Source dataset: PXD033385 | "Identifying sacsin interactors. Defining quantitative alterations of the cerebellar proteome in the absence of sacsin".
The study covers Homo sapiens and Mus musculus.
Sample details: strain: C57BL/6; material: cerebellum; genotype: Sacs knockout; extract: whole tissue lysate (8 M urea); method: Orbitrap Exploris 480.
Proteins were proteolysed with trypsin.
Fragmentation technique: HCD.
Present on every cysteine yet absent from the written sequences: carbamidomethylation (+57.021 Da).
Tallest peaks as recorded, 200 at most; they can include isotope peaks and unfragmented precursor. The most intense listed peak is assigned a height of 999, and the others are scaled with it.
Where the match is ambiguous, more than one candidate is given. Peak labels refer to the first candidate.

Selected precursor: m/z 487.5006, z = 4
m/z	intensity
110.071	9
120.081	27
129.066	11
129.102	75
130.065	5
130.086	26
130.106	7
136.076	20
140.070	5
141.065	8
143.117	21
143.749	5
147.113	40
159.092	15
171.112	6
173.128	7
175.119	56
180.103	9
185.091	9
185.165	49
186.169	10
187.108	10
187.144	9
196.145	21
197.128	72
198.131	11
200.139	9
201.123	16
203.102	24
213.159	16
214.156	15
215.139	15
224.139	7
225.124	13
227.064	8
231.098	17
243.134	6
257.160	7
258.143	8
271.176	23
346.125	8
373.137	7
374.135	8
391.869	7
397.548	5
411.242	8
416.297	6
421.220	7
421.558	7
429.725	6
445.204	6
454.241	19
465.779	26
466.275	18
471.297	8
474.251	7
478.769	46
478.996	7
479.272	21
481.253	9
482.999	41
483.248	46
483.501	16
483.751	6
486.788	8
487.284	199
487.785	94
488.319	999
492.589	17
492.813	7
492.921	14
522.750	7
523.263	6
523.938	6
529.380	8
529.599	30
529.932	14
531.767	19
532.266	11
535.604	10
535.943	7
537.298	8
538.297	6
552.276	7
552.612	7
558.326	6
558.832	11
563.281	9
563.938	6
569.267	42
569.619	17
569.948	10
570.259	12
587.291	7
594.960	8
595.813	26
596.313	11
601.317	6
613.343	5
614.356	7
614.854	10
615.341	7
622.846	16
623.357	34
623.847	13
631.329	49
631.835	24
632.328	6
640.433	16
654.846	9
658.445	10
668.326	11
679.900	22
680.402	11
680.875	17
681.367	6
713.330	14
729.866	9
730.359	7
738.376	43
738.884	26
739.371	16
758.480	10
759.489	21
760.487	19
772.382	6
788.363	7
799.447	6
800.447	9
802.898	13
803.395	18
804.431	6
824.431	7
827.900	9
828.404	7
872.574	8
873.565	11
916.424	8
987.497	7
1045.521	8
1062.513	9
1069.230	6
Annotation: 129.102 -> y1-H2O, 130.086 -> y1-NH3, 130.106 -> y1-H2O isotope, 147.113 -> y1, 214.156 -> a2, 224.139 -> b2-H2O, 225.124 -> b2-NH3, 257.160 -> y2-H2O, 258.143 -> y2-NH3, 346.125 -> internal-TED, 397.548 -> y9³⁺, 421.220 -> y10³⁺, 421.558 -> y10³⁺ isotope, 454.241 -> y11³⁺, 482.999 -> p-H2O⁴⁺, 483.248 -> p-NH3⁴⁺, 483.501 -> p-NH3⁴⁺ isotope, 483.751 -> p-NH3⁴⁺ 2nd isotope, 492.589 -> y12³⁺, 492.921 -> y12³⁺ isotope, 522.750 -> y8-H2O²⁺, 531.767 -> y8²⁺, 532.266 -> y8²⁺ isotope, 535.604 -> y13³⁺, 535.943 -> y13³⁺ isotope, 569.267 -> b5-H2O, 587.291 -> y9-NH3²⁺, 595.813 -> y9²⁺, 596.313 -> y9²⁺ isotope, 631.329 -> y10²⁺, 631.835 -> y10²⁺ isotope, 668.326 -> b6-H2O, 680.875 -> y11²⁺, 729.866 -> y12-NH3²⁺, 738.376 -> y12²⁺, 738.884 -> y12²⁺ isotope, 772.382 -> b13²⁺, 802.898 -> y13²⁺, 803.395 -> y13²⁺ isotope, 827.900 -> b14-H2O²⁺, 828.404 -> b14-H2O²⁺ isotope, 1062.513 -> y8
Peptide: QLTEDVAKLEREMEQK - 0.99
Calculated mass: 1945.9779 Da | Protein match: Deubiquitinase OTUD6B (Otud6b, Q8K2H2) | Location: 47-62